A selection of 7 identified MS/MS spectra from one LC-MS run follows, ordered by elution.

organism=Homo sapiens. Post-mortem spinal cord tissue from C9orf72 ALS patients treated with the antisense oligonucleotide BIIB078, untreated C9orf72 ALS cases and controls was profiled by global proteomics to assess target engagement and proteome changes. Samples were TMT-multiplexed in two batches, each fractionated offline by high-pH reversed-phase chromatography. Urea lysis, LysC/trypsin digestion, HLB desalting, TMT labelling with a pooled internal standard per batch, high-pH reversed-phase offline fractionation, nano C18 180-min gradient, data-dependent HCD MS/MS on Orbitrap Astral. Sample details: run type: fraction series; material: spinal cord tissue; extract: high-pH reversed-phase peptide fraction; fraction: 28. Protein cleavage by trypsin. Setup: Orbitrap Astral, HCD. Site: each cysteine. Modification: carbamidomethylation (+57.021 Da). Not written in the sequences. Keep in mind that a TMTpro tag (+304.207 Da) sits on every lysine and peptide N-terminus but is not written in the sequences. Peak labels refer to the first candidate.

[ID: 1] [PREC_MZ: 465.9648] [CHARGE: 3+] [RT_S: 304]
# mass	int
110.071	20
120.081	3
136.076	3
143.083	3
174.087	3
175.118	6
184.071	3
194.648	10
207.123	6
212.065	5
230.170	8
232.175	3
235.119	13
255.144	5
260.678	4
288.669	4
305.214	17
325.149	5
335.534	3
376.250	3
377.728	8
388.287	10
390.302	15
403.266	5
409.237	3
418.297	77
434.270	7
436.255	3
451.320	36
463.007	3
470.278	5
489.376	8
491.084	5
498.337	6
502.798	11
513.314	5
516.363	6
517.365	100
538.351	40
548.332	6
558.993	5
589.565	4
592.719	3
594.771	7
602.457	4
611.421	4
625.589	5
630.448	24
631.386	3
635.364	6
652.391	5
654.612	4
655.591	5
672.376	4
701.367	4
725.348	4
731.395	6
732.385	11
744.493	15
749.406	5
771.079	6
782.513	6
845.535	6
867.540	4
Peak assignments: 451.320 [y1 +K] | 538.351 [y2 +S] | 652.391 [y3 +N] | 418.297 [b1 +L] | 517.365 [b2 +V] | 630.448 [b3 +L] | 744.493 [b4 +N] | 635.364 [y3-NH3] | 749.406 [y4-NH3] | 390.302 [a1] | 489.376 [a2] | 602.457 [a3] | 305.214 [tag ion]
Sequence: LVLNNSK
Certainty: very strong
PTMs: only the fixed ones
Monoisotopic mass: 1394.8742 Da
Source protein: Tubulin-specific chaperone cofactor E-like protein (TBCEL, Q5QJ74)
Residues: 131-137
Protein's organism: Homo sapiens
Measured neutral mass: 1394.873 Da

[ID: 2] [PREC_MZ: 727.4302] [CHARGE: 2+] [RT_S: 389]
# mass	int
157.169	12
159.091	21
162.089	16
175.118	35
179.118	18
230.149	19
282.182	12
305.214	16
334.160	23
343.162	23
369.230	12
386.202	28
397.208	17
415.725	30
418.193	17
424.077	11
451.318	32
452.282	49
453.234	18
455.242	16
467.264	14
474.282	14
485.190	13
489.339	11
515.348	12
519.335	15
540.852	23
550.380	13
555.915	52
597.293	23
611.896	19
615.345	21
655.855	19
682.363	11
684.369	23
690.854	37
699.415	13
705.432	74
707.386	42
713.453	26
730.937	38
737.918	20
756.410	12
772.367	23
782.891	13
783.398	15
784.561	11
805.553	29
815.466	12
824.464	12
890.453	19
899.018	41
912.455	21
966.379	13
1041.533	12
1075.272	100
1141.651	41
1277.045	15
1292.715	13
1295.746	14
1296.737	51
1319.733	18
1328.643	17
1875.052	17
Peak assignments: 451.318 [y1 +K] | 452.282 [b1 +F] | 615.345 [b2 +Y] | 890.453 [b5 +STS] | 684.369 [b3-H2O] | 305.214 [tag ion]
Sequence: FYSTSLK
Certainty: strong
PTMs: only the fixed ones
Monoisotopic mass: 1452.8474 Da
Source protein: Immunoglobulin heavy variable 2-70D (IGHV2-70D, A0A0C4DH43)
Residues: 79-85
Protein's organism: Homo sapiens
Measured neutral mass: 1452.846 Da

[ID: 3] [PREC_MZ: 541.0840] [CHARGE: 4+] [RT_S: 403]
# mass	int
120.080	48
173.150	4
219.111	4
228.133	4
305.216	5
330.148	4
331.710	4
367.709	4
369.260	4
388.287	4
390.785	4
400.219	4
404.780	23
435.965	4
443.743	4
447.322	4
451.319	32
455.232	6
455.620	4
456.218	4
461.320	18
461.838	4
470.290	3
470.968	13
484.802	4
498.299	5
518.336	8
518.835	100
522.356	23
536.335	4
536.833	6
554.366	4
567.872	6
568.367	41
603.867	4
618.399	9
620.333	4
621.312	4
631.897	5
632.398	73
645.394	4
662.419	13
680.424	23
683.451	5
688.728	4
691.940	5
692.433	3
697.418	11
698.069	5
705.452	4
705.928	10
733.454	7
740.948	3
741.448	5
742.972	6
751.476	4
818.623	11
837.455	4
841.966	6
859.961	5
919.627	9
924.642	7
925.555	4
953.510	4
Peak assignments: 451.319 [y1 +K] | 522.356 [y2 +A] | 680.424 [y4 +GT] | 404.780 [b2 2+ +AK] | 461.320 [b3 2+ +L] | 518.835 [b4 2+ +D] | 568.367 [b5 2+ +V] | 632.398 [b6 2+ +Q] | 705.928 [b7 2+ +F] | 741.448 [b8 2+ +A] | 662.419 [y4-H2O] | 331.710 [y4-H2O 2+] | 733.454 [y5-H2O] | 697.418 [b7-NH3 2+] | 536.833 [parent-NH3 4+] | 219.111 [int(FA)] | 228.133 [int(VQ)] | 120.080 [immonium F] | 305.216 [tag ion]
Sequence: AKLDVQFAGTAK
Certainty: very strong
PTMs: only the fixed ones
Monoisotopic mass: 2160.3088 Da
Source protein: Filamin-C (FLNC, Q14315)
Residues: 900-911
Protein's organism: Homo sapiens
Measured neutral mass: 2160.307 Da

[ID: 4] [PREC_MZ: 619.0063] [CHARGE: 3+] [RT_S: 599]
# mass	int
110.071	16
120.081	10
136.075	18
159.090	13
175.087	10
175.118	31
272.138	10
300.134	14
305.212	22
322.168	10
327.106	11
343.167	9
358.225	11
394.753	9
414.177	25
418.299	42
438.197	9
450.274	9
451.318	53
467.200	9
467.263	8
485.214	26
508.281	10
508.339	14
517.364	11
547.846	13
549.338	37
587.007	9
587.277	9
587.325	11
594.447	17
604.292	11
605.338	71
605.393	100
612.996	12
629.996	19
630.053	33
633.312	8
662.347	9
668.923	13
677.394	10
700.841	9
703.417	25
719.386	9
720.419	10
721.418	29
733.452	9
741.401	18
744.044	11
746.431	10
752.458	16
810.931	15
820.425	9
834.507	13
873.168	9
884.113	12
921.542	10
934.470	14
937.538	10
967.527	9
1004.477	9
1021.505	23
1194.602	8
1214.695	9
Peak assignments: 175.118 [y1 +R] | 508.281 [y4 +SFV] | 605.338 [y5 +P] | 719.386 [y6 +N] | 820.425 [y7 +T] | 934.470 [y8 +N] | 1021.505 [y9 +S] | 418.299 [b1 +L] | 549.338 [b2 +M] | 721.418 [b4 +AT] | 834.507 [b5 +L] | 921.542 [b6 +S] | 587.325 [y5-H2O] | 1004.477 [y9-NH3] | 703.417 [b4-H2O] | 612.996 [parent-H2O 3+] | 120.081 [immonium F] | 305.212 [tag ion]
Sequence: LMATLSNTNPSFVR
Certainty: very strong
PTMs: only the fixed ones
Monoisotopic mass: 1853.9994 Da
Source protein: Myosin-14 (MYH14, Q7Z406)
Residues: 681-694
Protein's organism: Homo sapiens
Measured neutral mass: 1853.997 Da

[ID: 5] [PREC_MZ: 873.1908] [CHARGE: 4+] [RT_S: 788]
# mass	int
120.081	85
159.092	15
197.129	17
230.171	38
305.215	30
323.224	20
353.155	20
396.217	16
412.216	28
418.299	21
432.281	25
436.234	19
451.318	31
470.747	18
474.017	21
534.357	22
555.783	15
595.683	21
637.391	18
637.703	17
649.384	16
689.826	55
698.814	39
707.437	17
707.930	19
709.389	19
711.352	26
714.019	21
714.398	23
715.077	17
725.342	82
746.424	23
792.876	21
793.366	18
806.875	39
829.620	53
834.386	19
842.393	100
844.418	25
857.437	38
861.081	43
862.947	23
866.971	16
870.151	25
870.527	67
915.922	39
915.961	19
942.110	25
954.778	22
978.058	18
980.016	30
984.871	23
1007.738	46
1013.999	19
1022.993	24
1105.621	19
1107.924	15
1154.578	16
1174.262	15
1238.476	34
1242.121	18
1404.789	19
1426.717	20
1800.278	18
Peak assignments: 451.318 [y1 +K] | 689.826 [b11 2+] | 725.342 [b12 2+ +A] | 806.875 [b13 2+ +Y] | 842.393 [b14 2+ +A] | 915.922 [b15 2+ +F] | 1022.993 [b17 2+ +LT] | 534.357 [y2-CH4SO] | 649.384 [y3-CH4SO] | 412.216 [y4-H2O 2+] | 353.155 [int(HGSA)] | 120.081 [immonium F] | 305.215 [tag ion]
Sequence: GYGLCHGSAGNAYAFLTLYNLTQDM(+15.99)K
Certainty: strong
PTMs: oxidation on M25
Monoisotopic mass: 3488.7354 Da
Source protein: Glutathione S-transferase LANCL1 (LANCL1, O43813)
Residues: 318-343
Protein's organism: Homo sapiens
Measured neutral mass: 3488.734 Da

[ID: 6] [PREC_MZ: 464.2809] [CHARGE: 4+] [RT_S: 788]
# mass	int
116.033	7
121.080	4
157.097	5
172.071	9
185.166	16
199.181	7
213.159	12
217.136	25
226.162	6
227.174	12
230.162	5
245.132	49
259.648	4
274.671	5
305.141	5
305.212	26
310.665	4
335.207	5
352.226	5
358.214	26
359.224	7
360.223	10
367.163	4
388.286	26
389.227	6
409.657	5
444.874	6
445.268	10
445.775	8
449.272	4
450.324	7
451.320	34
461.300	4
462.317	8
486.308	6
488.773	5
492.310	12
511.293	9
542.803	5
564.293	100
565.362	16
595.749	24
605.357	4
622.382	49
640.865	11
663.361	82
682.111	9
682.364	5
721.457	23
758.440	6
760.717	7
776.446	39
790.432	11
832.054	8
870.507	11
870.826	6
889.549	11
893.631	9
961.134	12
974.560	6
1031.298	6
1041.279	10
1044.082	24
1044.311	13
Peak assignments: 451.320 [y1 +K] | 226.162 [y1 2+] | 565.362 [y2 +N] | 622.382 [y3 +G] | 721.457 [y4 +V] | 449.272 [b2 +GS] | 564.293 [b3 +D] | 663.361 [b4 +V] | 776.446 [b5 +I] | 274.671 [y2-NH3 2+] | 605.357 [y3-NH3] | 758.440 [b5-H2O] | 157.097 [int(VG)] | 172.071 [int(GN)] | 185.166 [int(VI-CO)] | 199.181 [int(II-CO)] | 213.159 [int(VI)] | 217.136 [int(IM-CO)] | 227.174 [int(II)] | 245.132 [int(IM)] | 358.214 [int(IIM)] | 305.212 [tag ion]
Sequence: GSDVIIMLVGNK
Certainty: very strong
PTMs: only the fixed ones
Monoisotopic mass: 1853.0942 Da
Measured neutral mass: 1853.094 Da

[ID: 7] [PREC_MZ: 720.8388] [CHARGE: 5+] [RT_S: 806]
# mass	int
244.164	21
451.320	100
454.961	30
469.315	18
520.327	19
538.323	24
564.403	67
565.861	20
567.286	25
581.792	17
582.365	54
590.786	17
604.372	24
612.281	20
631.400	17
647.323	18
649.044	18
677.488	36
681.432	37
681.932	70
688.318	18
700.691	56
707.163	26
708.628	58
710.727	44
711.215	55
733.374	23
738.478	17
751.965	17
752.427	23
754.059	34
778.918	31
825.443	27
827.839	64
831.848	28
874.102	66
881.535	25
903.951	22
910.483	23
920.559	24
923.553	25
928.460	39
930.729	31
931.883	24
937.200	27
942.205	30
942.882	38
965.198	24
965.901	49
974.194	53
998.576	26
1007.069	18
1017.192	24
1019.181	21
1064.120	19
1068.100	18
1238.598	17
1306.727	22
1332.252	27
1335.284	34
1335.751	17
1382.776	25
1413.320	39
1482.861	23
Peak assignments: 451.320 [y1 +K] | 564.403 [y2 +L] | 677.488 [y3 +L] | 1007.069 [y15 2+] | 1332.252 [y21 2+] | 469.315 [b3 2+ +LSK] | 582.365 [b5 2+ +PE] | 681.432 [b7 2+ +VV] | 920.559 [b11 2+] | 942.205 [b20 3+] | 998.576 [y15-NH3 2+] | 538.323 [int(PEVVI)]
Sequence: LSKPEVVIIHDAVRPFVEEGVLLK
Certainty: strong
PTMs: only the fixed ones
Monoisotopic mass: 3599.1636 Da
Source protein: D-ribitol-5-phosphate cytidylyltransferase (CRPPA, A4D126)
Residues: 146-169
Protein's organism: Homo sapiens
Measured neutral mass: 3599.158 Da